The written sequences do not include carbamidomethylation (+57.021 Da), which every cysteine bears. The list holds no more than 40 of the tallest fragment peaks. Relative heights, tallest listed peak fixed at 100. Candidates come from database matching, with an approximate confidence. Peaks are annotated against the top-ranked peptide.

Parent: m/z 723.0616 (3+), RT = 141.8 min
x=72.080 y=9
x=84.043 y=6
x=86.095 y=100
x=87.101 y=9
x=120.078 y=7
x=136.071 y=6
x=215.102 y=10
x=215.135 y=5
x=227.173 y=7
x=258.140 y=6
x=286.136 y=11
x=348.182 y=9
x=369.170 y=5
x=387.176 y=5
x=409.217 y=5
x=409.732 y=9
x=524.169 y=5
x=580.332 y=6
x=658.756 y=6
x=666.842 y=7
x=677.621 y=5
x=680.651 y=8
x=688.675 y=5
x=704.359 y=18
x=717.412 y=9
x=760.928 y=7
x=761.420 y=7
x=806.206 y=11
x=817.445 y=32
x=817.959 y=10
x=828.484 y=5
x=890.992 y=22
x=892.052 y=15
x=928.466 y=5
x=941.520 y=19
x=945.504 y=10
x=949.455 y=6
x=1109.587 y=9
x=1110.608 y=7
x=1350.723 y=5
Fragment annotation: {"Imm-V": 72.080, "Imm-L/I": 86.095, "Imm-F": 120.078, "internal LI": 227.173, "a3": 258.140, "b3": 286.136, "y3": 348.182, "b4-H2O": 369.170, "y7²⁺": 409.217, "y6": 704.359, "y13²⁺": 760.928, "y7": 817.445, "y15²⁺": 890.992, "y8-NH3": 928.466, "y16²⁺": 941.520, "y8": 945.504, "b10": 1109.587, "b12": 1350.723}
Possible sequences:
* DGLTFLDLIVIQIENLNSK, carrying a sodium ion in place of a proton (+21.982 Da) at an undetermined site, 40%
Precursor neutral mass: 2166.163 Da

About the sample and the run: Sample origin: Morus alba. Sample conditions: material: suspension culture cells; extract: total protein, phenol extraction, tryptic digest; treatment: control (unelicited); time: 24 h. Proteins were digested with trypsin. Instrument = 6550 iFunnel Q-TOF LC/MS; fragmentation = CID.